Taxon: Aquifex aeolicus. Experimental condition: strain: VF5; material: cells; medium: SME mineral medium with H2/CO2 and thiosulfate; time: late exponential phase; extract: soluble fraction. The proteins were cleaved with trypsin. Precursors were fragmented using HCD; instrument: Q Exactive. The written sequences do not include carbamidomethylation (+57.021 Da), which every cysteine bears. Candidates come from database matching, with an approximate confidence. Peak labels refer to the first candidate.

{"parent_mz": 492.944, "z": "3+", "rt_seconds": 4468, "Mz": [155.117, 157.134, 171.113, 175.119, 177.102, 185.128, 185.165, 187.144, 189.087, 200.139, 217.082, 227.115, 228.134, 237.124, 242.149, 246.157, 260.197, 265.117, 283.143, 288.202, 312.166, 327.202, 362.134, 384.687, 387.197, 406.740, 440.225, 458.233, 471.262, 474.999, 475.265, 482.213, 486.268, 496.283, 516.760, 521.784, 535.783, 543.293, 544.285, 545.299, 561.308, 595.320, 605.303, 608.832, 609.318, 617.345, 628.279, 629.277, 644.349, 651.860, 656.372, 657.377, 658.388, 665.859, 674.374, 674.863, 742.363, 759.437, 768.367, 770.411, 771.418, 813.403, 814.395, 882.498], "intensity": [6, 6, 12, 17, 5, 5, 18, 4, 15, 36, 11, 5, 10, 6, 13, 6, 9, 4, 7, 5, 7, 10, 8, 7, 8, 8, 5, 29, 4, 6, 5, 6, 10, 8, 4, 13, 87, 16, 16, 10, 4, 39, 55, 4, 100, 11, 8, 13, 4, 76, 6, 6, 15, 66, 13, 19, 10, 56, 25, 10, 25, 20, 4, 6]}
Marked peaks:
b10 2+: 609.318
b9 2+: 535.783
b11 2+: 665.859
y10 2+: 617.345
b4: 486.268
y2: 260.197
y8 2+: 496.283
b7 2+: 406.740
b6: 656.372
b2-NH3: 227.115
b8 2+: 471.262
y10-NH3 2+: 608.832
Call: SRLELGREEFLK (confidence 99%)
PTMs: none; Theoretical neutral mass: 1475.8096 Da; Share of listed intensity explained: 30%; Bond coverage: 8 of 11; Source protein: Valine--tRNA ligase (valS, O67411); Location: 101-112; Protein's organism: Aquifex aeolicus; Order not fixed by the main ion series: S1-R2, L3-E4, L5-G6